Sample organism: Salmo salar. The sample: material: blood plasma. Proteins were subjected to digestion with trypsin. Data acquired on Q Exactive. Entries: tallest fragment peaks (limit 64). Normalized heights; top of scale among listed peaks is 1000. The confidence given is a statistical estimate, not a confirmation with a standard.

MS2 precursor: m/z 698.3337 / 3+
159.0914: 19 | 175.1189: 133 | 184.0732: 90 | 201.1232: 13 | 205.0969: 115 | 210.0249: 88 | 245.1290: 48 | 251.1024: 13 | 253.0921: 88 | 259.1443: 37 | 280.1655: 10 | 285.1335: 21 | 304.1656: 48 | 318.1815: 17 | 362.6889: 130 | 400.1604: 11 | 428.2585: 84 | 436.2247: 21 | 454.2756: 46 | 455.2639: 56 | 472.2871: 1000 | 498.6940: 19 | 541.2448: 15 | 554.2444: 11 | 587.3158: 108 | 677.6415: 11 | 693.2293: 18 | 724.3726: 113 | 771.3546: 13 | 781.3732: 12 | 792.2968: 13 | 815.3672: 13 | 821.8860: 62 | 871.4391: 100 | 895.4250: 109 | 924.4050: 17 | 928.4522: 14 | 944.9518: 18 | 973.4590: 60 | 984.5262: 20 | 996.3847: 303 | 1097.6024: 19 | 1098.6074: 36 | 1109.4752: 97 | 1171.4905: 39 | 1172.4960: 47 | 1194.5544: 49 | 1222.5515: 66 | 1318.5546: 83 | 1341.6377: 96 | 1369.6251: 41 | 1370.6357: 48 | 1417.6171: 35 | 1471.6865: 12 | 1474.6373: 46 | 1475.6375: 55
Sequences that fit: {"FGVFTC[Carbamidomethyl]FDILFHDPTVR, carrying a sodium ion in place of a proton (+21.982 Da) at an undetermined site": 0.90}
Protein match: Biotinidase (LOC106570600, A0A1S3M651)
Precursor neutral mass: 2091.979 Da
Peak identities:
159.0914: 19 <none> | 175.1189: 133 <y1> | 184.0732: 90 <none> | 201.1232: 13 <internal TV> | 205.0969: 115 <b2> | 210.0249: 88 <none> | 245.1290: 48 <none> | 251.1024: 13 <none> | 253.0921: 88 <internal HD> | 259.1443: 37 <none> | 280.1655: 10 <none> | 285.1335: 21 <internal FH> | 304.1656: 48 <b3> | 318.1815: 17 <none> | 362.6889: 130 <y6^2> | 400.1604: 11 <internal FHD> | 428.2585: 84 <none> | 436.2247: 21 <y7^2> | 454.2756: 46 <y4-18> | 455.2639: 56 <y4-17> | 472.2871: 1000 <y4> | 498.6940: 19 <none> | 541.2448: 15 <none> | 554.2444: 11 <none> | 587.3158: 108 <y5> | 677.6415: 11 <none> | 693.2293: 18 <none> | 724.3726: 113 <y6> | 771.3546: 13 <y12^2> | 781.3732: 12 <none> | 792.2968: 13 <none> | 815.3672: 13 <none> | 821.8860: 62 <y13^2> | 871.4391: 100 <y7> | 895.4250: 109 <y14^2> | 924.4050: 17 <none> | 928.4522: 14 <none> | 944.9518: 18 <y15^2> | 973.4590: 60 <y16^2> | 984.5262: 20 <y8> | 996.3847: 303 <b8> | 1097.6024: 19 <y9> | 1098.6074: 36 <none> | 1109.4752: 97 <b9> | 1171.4905: 39 <none> | 1172.4960: 47 <none> | 1194.5544: 49 <a10> | 1222.5515: 66 <b10> | 1318.5546: 83 <none> | 1341.6377: 96 <a11> | 1369.6251: 41 <b11> | 1370.6357: 48 <b11 13C> | 1417.6171: 35 <none> | 1471.6865: 12 <none> | 1474.6373: 46 <none> | 1475.6375: 55 <none>